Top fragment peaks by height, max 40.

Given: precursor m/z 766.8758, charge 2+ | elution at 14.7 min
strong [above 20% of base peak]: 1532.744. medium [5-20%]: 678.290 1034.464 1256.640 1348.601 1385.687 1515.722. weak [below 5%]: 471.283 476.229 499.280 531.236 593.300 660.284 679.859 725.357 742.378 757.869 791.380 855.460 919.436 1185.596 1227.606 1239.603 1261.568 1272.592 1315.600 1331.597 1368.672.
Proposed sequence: ALSNIDQISDKAEE, probability 99%
Modifications: none
Calculated monoisotopic mass: 1531.7366 Da
Error: +0.3 ppm
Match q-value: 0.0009
Protein's organism: Caenorhabditis elegans
Order not shown by the fragments: A1-L2, N4-I5, S9-D10
Matched peaks:
476.229 y4
499.280 b5
593.300 b11(2+)
660.284 y6-18
678.290 y6
725.357 b7-17
742.378 b7
757.869 prec-18(2+)
791.380 y7
855.460 b8
919.436 y8
1034.464 y9
1185.596 b11
1239.603 b12-17
1256.640 b12
1261.568 y11
1331.597 y12-17
1348.601 y12
1368.672 b13-17
1385.687 b13
1532.744 prec

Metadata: The biological material was derived from Caenorhabditis elegans. Protein digestion was performed with Glu-C.